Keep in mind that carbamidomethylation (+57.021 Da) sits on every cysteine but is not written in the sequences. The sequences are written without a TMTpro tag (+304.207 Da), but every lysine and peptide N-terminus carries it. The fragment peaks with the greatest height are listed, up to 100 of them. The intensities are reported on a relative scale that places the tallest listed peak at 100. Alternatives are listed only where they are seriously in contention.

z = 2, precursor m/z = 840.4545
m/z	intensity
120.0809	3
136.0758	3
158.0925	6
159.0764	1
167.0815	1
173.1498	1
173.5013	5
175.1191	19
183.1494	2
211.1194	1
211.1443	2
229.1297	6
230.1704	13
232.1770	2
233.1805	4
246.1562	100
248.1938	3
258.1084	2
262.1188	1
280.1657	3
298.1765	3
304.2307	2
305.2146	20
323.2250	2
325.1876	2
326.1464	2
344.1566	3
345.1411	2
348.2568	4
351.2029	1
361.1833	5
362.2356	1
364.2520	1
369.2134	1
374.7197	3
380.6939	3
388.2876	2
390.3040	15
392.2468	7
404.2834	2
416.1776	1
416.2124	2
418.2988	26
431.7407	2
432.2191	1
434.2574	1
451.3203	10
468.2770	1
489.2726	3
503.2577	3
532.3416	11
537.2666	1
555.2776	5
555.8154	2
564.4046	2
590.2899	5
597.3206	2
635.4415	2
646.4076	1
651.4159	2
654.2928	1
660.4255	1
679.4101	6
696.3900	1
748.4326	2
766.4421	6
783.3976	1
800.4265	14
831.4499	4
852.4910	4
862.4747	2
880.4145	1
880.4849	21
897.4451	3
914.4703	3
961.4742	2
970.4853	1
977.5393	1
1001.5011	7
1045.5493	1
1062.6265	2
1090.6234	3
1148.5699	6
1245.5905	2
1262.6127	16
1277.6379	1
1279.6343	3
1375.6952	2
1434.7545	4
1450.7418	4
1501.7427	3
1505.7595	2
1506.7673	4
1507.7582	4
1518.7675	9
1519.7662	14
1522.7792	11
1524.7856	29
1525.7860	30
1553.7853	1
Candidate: INFSNPLSAADAR
Match confidence: secure
Calculated mass: 1678.8963 Da
Intensity explained: 62%
Cleavages seen: 12 of 12
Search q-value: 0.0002
Neutral mass: 1678.894 Da
Order taken from the database: none
Interpreted peaks: 120.0809 [Imm-F]; 158.0925 [y1-NH3]; 159.0764 [internal-SA]; 175.1191 [y1]; 183.1494 [internal-PL-CO]; 211.1443 [internal-PL]; 229.1297 [y2-NH3]; 246.1562 [y2]; 258.1084 [internal-AAD]; 262.1188 [internal-NF]; 280.1657 [internal-PLS-H2O]; 298.1765 [internal-PLS]; 305.2146 [cleaved tag]; 325.1876 [internal-NPL]; 344.1566 [y3-NH3]; 345.1411 [internal-SAAD]; 361.1833 [y3]; 369.2134 [internal-PLSA]; 390.3040 [a1]; 418.2988 [b1]; 432.2191 [y4]; 503.2577 [y5]; 532.3416 [b2]; 555.2776 [internal-PLSAAD]; 590.2899 [y6]; 651.4159 [a3]; 679.4101 [b3]; 748.4326 [b4-H2O]; 766.4421 [b4]; 783.3976 [y8-NH3]; 800.4265 [y8]; 831.4499 [parent-H2O++]; 852.4910 [a5]; 862.4747 [b5-H2O]; 880.4849 [b5]; 897.4451 [y9-NH3]; 914.4703 [y9]; 977.5393 [b6]; 1001.5011 [y10]; 1062.6265 [a7]; 1090.6234 [b7]; 1148.5699 [y11]; 1245.5905 [y12-NH3]; 1262.6127 [y12]; 1434.7545 [b11]

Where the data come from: The sample under study is from Rattus norvegicus. Sample conditions: material: whole brain. Proteins were cut into peptides with trypsin. Acquisition details: instrument Orbitrap Fusion, fragmentation HCD.